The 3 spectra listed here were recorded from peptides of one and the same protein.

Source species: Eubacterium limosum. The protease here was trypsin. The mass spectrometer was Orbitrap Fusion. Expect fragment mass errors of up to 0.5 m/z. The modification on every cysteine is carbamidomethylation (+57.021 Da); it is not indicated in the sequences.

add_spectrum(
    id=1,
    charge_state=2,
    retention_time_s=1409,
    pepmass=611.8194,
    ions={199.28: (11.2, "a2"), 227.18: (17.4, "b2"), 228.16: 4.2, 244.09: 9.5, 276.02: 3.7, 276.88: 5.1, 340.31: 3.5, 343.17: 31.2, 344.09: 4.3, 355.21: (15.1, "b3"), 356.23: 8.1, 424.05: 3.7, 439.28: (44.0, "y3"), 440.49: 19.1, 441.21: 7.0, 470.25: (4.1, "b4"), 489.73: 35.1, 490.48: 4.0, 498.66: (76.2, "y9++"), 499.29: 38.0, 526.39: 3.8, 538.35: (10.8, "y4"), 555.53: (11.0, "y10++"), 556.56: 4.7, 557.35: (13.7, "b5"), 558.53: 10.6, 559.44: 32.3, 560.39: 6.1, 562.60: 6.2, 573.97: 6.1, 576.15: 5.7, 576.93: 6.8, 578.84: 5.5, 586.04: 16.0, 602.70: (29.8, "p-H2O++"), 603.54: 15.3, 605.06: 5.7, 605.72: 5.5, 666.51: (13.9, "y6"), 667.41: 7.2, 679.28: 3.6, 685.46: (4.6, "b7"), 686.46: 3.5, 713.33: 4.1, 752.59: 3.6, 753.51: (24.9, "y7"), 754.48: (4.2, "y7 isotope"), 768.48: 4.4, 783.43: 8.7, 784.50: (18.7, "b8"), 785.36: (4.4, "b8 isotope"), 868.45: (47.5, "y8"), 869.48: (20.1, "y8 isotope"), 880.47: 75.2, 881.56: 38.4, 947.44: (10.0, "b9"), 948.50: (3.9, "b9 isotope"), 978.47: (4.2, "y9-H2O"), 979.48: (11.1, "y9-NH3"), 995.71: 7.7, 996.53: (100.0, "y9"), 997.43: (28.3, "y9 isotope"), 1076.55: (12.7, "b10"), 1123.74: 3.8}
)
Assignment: ILQDSGAVYEK
Match confidence: 0.99

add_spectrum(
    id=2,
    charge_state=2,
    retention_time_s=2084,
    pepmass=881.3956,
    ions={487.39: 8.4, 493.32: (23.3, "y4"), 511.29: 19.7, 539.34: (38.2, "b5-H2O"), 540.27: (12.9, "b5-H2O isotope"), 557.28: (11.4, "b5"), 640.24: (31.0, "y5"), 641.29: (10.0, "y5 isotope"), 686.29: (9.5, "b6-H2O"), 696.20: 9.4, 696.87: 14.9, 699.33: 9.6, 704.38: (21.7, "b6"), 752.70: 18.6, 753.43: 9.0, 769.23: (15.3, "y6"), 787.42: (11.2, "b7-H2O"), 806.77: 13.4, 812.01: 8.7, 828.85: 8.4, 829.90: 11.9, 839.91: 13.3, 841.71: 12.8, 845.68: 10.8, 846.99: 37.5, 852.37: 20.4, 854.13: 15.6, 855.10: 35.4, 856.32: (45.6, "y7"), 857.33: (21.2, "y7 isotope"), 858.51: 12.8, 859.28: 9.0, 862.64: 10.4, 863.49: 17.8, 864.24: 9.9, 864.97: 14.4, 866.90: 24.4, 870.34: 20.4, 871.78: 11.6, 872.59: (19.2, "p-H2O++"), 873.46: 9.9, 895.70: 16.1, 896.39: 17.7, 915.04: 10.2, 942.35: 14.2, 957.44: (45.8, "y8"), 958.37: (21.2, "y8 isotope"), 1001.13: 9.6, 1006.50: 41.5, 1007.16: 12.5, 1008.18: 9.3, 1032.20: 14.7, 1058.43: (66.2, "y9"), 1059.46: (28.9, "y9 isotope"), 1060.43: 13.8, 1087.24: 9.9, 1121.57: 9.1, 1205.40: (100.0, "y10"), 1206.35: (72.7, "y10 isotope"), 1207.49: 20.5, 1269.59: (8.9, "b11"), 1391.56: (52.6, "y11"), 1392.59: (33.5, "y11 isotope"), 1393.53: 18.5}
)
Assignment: EGALWFTTSEFGCEK
Match confidence: 0.99

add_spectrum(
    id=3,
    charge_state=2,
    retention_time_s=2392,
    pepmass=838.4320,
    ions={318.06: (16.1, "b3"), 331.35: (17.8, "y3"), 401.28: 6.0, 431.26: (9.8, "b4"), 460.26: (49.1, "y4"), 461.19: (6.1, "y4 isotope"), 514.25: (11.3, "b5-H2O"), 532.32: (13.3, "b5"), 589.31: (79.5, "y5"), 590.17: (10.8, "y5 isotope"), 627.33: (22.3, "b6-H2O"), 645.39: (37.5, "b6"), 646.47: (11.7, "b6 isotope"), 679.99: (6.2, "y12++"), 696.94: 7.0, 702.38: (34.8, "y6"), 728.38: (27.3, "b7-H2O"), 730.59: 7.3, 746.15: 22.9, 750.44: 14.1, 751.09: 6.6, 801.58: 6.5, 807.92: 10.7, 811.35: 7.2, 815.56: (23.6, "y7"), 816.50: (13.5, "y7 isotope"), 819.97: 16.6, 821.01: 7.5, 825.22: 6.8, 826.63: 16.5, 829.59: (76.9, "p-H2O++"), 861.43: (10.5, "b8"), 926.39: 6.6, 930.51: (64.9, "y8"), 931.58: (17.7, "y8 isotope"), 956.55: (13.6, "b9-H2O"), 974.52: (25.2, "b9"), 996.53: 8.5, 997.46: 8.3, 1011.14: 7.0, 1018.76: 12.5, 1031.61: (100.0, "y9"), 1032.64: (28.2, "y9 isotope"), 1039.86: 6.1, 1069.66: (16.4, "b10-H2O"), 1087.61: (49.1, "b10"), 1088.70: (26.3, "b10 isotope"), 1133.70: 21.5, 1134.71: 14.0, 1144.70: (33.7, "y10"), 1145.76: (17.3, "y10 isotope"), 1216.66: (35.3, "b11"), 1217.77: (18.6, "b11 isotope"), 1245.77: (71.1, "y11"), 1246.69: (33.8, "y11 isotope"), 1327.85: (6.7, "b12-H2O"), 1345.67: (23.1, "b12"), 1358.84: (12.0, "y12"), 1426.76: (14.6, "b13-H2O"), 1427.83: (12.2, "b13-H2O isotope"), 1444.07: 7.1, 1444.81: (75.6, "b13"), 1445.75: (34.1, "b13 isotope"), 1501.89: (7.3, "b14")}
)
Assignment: GEMITLTDLIEEVGR
Match confidence: 0.99

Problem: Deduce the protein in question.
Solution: Arginine--tRNA ligase (argS, A0ABT5USR9).

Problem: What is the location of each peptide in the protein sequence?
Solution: ILQDSGAVYEK (287-297), EGALWFTTSEFGCEK (298-312), GEMITLTDLIEEVGR (398-412).

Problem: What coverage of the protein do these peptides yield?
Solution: 7% of the sequence (41 out of 564 residues).